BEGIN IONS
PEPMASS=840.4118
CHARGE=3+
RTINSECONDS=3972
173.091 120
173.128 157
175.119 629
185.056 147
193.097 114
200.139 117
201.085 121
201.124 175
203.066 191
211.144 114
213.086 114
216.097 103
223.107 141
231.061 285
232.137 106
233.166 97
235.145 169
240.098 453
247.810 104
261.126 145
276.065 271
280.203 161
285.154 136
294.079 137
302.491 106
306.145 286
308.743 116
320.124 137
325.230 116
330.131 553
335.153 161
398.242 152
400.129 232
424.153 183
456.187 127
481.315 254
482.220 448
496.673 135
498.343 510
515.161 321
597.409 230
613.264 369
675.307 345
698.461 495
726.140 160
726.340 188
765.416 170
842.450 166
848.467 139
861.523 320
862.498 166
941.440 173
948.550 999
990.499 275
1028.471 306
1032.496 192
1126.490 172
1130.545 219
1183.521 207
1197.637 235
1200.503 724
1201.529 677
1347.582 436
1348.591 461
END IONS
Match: EAAWNRPGWDEC[+57.0215]VSYTVPLIR
Confidence: probable, 90%
Elemental formula: C113H167N31O33S; Calculated mass: 2518.2063 Da; Share of listed intensity explained: 25%; Bonds covered: 8 of 20; Measured neutral mass: 2518.214 Da; Order not fixed by the main ion series: E1-A2, A3-D10, E11-V13, P18-I20
Fragment ions:
y8: 948.550
y1: 175.119
y4: 498.343
y6: 698.461
y7: 861.523
y4-NH3: 481.315
y5: 597.409
b10: 1183.521
internal PGWD: 456.187
b2: 201.085
a2: 173.091

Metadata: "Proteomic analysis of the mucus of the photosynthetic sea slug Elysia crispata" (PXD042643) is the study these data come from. The biological material was derived from Elysia crispata. Experimental condition: material: mucus; time: adult. The protease here was trypsin. Instrument: Q Exactive (fragmentation by HCD).